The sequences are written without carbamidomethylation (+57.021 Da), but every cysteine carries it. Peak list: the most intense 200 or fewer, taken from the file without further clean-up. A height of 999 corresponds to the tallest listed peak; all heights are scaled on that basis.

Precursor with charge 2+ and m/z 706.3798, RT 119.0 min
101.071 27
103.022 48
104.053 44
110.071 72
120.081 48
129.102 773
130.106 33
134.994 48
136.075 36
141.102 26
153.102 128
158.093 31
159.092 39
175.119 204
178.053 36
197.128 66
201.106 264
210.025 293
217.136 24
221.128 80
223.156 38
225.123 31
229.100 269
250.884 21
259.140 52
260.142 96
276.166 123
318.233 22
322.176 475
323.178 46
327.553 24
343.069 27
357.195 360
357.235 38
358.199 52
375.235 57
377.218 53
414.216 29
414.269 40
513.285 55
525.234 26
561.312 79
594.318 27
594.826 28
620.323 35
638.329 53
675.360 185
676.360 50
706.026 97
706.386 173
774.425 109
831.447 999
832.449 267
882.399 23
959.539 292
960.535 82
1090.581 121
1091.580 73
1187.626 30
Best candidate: (-17.03)-QLPMKGVNWVTR
Match probability: 99%
PTMs: cyclisation to pyroglutamate on the N-terminus
Molecular formula: C64H102N18O16S
Monoisotopic mass: 1410.7442 Da
Precursor error: +0.6 ppm
Cleavages seen: 10 of 11
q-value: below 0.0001
Order not shown by the fragments: Q1-L2
Marked peaks: 101.071 = Imm-Q; 104.053 = Imm-M; 158.093 = y1-17; 159.092 = Imm-W; 175.119 = y1; 197.128 = a2; 201.106 = int. PM-28; 225.123 = b2; 229.100 = int. PM; 259.140 = y2-17; 260.142 = int. MK; 276.166 = y2; 322.176 = b3; 323.178 = b3 iso1; 357.195 = int. PMK; 358.199 = int. PMK iso1; 375.235 = y3; 414.216 = int. PMKG; 513.285 = int. PMKGV; 561.312 = y4; 594.318 = y10(2+); 620.323 = b6-18; 638.329 = b6; 675.360 = y5; 676.360 = y5 iso1; 774.425 = y6; 831.447 = y7; 832.449 = y7 iso1; 959.539 = y8; 960.535 = y8 iso1; 1090.581 = y9; 1091.580 = y9 iso1; 1187.626 = y10

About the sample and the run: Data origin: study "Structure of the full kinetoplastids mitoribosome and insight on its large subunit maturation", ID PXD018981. Organisms in this study: Leishmania tarentolae and Trypanosoma cruzi cruzi. Proteolysis was carried out with trypsin. The instrument used was Q Exactive.